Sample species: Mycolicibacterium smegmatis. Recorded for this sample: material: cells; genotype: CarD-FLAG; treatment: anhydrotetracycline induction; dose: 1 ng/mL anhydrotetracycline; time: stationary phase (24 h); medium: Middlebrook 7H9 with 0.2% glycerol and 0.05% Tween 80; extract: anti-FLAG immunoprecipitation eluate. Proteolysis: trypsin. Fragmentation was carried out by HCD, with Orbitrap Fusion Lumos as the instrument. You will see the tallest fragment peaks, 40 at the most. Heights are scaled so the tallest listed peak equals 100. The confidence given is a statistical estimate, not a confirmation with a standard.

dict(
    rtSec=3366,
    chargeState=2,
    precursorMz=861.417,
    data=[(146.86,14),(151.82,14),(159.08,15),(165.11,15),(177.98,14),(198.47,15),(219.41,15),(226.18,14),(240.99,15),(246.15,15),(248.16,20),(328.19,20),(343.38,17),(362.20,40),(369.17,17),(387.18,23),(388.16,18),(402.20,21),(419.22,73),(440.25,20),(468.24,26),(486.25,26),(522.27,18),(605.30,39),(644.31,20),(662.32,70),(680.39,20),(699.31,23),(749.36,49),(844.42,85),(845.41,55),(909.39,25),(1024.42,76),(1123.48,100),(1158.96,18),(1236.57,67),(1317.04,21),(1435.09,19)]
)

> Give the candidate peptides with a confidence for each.
- GTLDVLVDEEEFEAR [high]

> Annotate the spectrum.
159.08: b2, 246.15: y2, 328.19: internal LDV, 369.17: b4-H2O, 387.18: b4, 468.24: b5-H2O, 486.25: b5, 522.27: y4, 680.39: b7-H2O, 909.39: y7, 1024.42: y8, 1123.48: y9, 1236.57: y10

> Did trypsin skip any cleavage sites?
No site was missed.